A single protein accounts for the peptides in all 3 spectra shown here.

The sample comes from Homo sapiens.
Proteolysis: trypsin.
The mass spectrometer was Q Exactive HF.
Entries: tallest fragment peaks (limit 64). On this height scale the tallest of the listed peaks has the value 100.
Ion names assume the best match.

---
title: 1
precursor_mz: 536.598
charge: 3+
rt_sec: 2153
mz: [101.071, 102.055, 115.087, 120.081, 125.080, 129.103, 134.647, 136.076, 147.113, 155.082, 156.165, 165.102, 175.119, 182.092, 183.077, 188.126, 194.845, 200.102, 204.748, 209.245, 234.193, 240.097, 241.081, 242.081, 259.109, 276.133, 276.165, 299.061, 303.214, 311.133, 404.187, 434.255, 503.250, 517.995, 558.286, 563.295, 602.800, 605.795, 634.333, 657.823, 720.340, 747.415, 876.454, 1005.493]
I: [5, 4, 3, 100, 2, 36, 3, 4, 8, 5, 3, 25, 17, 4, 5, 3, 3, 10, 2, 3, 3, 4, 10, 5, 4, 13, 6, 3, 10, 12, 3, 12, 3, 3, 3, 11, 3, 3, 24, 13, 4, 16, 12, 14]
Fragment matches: 101.071: Q immonium, 102.055: E immonium, 120.081: F immonium, 175.119: y(1), 200.102: QA internal, 259.109: b(2)-17, 276.133: b(2), 303.214: y(2), 404.187: b(3), 434.255: y(3), 503.250: y(8)(2+), 558.286: y(9)-18(2+), 563.295: y(4), 602.800: y(10)(2+), 634.333: y(5), 657.823: y(11)-18(2+), 747.415: y(6), 876.454: y(7), 1005.493: y(8)
Proposed peptide: FQQAQEELAEMKR
Confidence in the match: 99%
Other contenders: none close

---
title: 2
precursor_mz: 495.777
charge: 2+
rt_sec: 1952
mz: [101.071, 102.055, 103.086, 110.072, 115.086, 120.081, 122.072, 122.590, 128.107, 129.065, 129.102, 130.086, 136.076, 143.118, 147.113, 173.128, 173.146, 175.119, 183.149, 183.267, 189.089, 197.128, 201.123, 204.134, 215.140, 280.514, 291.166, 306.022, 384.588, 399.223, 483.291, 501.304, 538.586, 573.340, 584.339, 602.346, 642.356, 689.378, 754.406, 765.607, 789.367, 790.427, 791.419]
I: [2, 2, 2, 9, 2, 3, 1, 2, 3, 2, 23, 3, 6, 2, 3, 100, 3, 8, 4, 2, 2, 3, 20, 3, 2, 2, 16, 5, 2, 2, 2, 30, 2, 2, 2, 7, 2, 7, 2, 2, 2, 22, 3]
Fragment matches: 129.102: y(1)-18, 130.086: y(1)-17, 147.113: y(1), 173.128: a(2), 189.089: TS internal, 197.128: IT-18 internal, 201.123: b(2), 204.134: y(2), 215.140: IT internal, 291.166: y(3), 399.223: STPL internal, 483.291: y(5)-18, 501.304: y(5), 584.339: y(6)-18, 602.346: y(6), 689.378: y(7), 790.427: y(8)
Proposed peptide: SITSTPLSGK
Confidence in the match: 99%
Other contenders: none close

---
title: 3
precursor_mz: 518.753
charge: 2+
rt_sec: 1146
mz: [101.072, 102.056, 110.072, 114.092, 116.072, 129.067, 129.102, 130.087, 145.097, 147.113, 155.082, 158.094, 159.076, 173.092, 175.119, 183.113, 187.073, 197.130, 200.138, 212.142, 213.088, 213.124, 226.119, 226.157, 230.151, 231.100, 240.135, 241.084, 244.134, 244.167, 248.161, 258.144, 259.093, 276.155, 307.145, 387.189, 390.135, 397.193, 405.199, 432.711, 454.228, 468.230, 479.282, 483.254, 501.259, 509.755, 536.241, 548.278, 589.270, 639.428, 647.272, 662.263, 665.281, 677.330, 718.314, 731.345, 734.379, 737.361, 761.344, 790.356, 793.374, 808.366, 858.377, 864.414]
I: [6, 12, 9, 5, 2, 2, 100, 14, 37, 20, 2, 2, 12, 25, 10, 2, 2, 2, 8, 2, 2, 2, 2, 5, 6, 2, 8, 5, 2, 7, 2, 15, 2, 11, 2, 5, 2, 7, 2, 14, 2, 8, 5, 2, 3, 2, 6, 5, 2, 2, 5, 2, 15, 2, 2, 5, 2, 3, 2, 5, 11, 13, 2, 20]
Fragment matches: 102.056: E immonium, 129.102: y(1)-18, 130.087: y(1)-17, 145.097: a(2), 147.113: y(1), 155.082: b(2)-18, 173.092: b(2), 200.138: AK internal, 226.119: b(3)-18, 231.100: EE-28 internal, 241.084: EE-18 internal, 244.134: b(3), 258.144: y(2)-18, 259.093: EE internal, 276.155: y(2), 387.189: y(3)-18, 390.135: EME internal, 397.193: y(6)(2+), 405.199: y(3), 432.711: y(7)(2+), 468.230: y(8)(2+), 483.254: b(5)-18, 501.259: b(5), 509.755: precursor-18(2+), 536.241: y(4), 647.272: y(5)-18, 665.281: y(5), 761.344: b(7), 793.374: y(6), 864.414: y(7)
Proposed peptide: TAAKEMEEK
Confidence in the match: 99%
Other contenders: none close

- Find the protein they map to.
  Ankycorbin (RAI14, Q9P0K7).

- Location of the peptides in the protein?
  SITSTPLSGK (293-302), TAAKEMEEK (742-750), FQQAQEELAEMKR (856-868).

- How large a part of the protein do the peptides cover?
  They cover 32 of 980 residues (3%).